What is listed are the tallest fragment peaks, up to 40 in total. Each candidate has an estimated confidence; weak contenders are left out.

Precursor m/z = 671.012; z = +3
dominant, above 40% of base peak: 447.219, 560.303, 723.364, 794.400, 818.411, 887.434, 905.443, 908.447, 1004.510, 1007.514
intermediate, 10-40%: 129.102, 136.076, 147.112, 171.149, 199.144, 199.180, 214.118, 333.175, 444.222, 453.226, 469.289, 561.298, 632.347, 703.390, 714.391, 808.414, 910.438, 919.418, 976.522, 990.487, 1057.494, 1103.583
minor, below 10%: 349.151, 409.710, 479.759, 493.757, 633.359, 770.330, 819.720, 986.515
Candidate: VRNVYADSVVNAYINGEK (confident)
Monoisotopic mass: 2010.0171 Da; Intensity explained: 87%; Backbone bonds with an ion: 13 of 17; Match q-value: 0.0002; From protein: FAD-dependent oxidoreductase (CPZ25_007860, A0A4P9C973); Taxon: Eubacterium maltosivorans
Matched peaks:
| m/z | ion |
|---|---|
| 905.443 | b8 |
| 908.447 | y8 |
| 1004.510 | b9 |
| 887.434 | b8-H2O |
| 723.364 | y6 |
| 818.411 | b7 |
| 1007.514 | y9 |
| 794.400 | y7 |
| 560.303 | y5 |
| 447.219 | y4 |
| 976.522 | a9 |
| 136.076 | immonium Y |
| 453.226 | b8++ |
| 632.347 | b5 |
| 444.222 | b8-H2O++ |
| 171.149 | int. VV-CO |
| 333.175 | y3 |
| 214.118 | int. NV |
| 703.390 | b6 |
| 199.144 | int. VV |
| 469.289 | b4 |
| 990.487 | y9-NH3 |
| 1103.583 | b10 |
| 147.112 | y1 |
| 129.102 | y1-H2O |
| 493.757 | b9-H2O++ |
| 986.515 | b9-H2O |
| 349.151 | int. NAY |
| 409.710 | b7++ |

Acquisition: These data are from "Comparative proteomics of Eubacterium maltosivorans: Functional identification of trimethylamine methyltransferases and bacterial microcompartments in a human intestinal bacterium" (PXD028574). organism=Eubacterium maltosivorans. Conditions of this sample: material: cells; medium: basal medium with 2.5 g/L peptone and 2.5 g/L yeast extract; time: late exponential phase. The protease here was trypsin. The spectra come from Orbitrap Exploris 480, and fragmentation was by HCD.